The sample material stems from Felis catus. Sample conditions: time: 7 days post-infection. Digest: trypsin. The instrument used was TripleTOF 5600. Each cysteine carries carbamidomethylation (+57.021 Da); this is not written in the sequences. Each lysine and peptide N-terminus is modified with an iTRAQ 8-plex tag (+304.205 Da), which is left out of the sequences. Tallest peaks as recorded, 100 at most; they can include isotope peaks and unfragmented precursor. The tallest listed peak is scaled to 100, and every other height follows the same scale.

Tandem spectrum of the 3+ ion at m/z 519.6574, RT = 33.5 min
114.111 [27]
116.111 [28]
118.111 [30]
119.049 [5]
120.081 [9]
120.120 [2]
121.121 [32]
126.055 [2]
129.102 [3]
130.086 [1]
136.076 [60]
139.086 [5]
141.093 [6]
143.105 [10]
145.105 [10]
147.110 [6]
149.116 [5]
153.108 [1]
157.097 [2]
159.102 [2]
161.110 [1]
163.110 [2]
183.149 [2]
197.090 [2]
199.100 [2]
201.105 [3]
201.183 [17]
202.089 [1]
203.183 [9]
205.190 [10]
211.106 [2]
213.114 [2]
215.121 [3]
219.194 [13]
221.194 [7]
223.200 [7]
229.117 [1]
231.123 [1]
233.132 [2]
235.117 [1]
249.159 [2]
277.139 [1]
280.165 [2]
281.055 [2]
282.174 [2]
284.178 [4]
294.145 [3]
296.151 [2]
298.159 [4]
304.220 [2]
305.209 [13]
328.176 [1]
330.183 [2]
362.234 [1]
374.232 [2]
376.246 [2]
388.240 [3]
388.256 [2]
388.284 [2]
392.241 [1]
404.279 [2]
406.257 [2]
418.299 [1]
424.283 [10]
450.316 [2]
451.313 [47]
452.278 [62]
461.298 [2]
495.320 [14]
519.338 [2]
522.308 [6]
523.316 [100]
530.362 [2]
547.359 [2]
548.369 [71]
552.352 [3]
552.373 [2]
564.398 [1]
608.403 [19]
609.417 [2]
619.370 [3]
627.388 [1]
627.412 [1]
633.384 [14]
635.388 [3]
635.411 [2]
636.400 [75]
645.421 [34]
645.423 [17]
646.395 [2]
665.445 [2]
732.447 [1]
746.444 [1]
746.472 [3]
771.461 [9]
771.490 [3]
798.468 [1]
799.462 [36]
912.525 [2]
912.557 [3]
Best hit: FAIYLPPK
Conf.: high, 99%
Mods: only the fixed ones; Elemental formula: C63[13C]14H121N15[15N]2O16; Theoretical neutral mass: 1555.9588 Da; Precursor mass error: -5.4 ppm; Bonds covered: 7 of 7; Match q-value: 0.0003; From protein: S-formylglutathione hydrolase (ESD, A0ABI7ZFB1); Species: Felis catus
Peak assignments: 114.111 tag reporter, 116.111 tag reporter, 118.111 tag reporter, 120.120 tag reporter, 121.121 tag reporter, 136.076 imm Y, 305.209 whole tag, 424.283 a1, 451.313 y1, 452.278 b1, 495.320 a2, 523.316 b2, 530.362 y2-18, 548.369 y2, 608.403 a3, 627.412 y3-18, 636.400 b3, 645.423 y3, 799.462 b4, 912.557 b5